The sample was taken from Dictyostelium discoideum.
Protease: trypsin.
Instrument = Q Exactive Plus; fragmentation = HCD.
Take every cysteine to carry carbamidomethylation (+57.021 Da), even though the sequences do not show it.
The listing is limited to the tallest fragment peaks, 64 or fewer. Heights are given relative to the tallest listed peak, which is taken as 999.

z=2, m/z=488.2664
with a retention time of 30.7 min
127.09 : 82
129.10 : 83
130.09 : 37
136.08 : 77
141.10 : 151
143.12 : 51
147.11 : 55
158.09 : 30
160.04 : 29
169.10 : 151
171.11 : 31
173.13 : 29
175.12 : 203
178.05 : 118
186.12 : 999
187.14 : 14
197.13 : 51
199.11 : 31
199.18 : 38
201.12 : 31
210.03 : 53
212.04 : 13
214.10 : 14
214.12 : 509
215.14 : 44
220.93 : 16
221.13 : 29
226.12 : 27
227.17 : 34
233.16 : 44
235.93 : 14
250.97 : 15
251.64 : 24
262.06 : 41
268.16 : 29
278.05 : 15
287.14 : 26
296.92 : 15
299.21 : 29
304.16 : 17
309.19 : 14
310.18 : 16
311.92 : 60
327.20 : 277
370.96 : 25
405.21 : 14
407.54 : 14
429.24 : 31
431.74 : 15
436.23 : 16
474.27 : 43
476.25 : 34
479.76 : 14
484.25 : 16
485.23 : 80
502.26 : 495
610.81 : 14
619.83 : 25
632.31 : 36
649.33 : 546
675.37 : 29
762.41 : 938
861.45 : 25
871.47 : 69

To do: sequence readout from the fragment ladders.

Precursor (2+) at m/z 488.2664: neutral mass 974.518 Da.

From a start of water plus a proton (19.018), the y ions read from the C-terminal end:
y1 175.12: +156.10 = R
y2 304.16: +129.04 = E
y3 405.21: +101.05 = T
y4 502.26: +97.05 = P
y5 649.33: +147.07 = F
y6 762.41: +113.08 = L/I
Gap between the last y ion and the whole peptide (MH+): 213.12 = a gap consistent with G + R, or N + V

The b ions, taken from the N-terminus, build up from a proton (1.007):
b2 214.12: +213.11 = a gap consistent with G + R, or N + V
b3 327.20: +113.08 = L/I
b4 474.27: +147.07 = F

Result: <gap 213.11>LFPTER, incomplete where a mass is shown. L stands for leucine or isoleucine, which have the same mass.

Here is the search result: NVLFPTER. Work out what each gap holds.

NV weighs 213.111, for the gap of 213.11.
Its calculated mass is 974.519 Da, and the precursor gives 974.518.

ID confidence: very high, 99%
Explained peaks:
* 158.09 = y1-NH3
* 171.11 = internal PT-CO
* 175.12 = y1
* 186.12 = a2
* 199.11 = internal PT
* 214.12 = b2
* 251.64 = y4++
* 287.14 = y2-NH3
* 299.21 = a3
* 304.16 = y2
* 309.19 = b3-H2O
* 310.18 = b3-NH3
* 327.20 = b3
* 405.21 = y3
* 474.27 = b4
* 479.76 = p-NH3++
* 484.25 = y4-H2O
* 485.23 = y4-NH3
* 502.26 = y4
* 632.31 = y5-NH3
* 649.33 = y5
* 762.41 = y6